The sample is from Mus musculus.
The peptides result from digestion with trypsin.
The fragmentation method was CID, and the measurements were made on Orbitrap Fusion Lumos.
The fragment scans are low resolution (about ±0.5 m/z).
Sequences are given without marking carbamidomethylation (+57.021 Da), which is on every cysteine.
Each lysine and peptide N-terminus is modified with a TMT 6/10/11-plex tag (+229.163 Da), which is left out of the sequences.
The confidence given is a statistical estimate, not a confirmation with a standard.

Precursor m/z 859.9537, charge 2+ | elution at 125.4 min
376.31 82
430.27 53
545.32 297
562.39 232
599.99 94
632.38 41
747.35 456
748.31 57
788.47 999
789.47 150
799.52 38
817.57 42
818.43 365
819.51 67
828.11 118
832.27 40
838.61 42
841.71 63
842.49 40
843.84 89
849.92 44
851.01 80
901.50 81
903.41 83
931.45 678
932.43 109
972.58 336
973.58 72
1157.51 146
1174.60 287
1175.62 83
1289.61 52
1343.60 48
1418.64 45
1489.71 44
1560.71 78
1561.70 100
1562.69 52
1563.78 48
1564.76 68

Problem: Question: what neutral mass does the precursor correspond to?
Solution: Taking the proton mass 1.00728 off the m/z and then multiplying by 2 gives 1717.893 Da.

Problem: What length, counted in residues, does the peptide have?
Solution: It has 11 residues.

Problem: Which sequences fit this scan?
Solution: AEDSDAIPEWK (99%)

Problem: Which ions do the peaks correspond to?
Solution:
y(1) 376.31
b(2) 430.27
b(3) 545.32
y(2) 562.39
b(4) 632.38
b(5) 747.35
b(5) iso1 748.31
y(4) 788.47
y(4) iso1 789.47
b(6) 818.43
b(6) iso1 819.51
prec-H2O(2+) 851.01
y(5) 901.50
a(7) 903.41
b(7) 931.45
b(7) iso1 932.43
y(6) 972.58
y(6) iso1 973.58
b(9) 1157.51
y(8) 1174.60
y(8) iso1 1175.62
y(9) 1289.61
b(10) 1343.60
y(10) 1418.64

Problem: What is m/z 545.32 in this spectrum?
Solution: m/z 545.32: b(3), the first 3 residues (AED), charge 1+.

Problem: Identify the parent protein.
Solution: Ankyrin-1 (Ank1, Q02357), residues 1586 to 1596.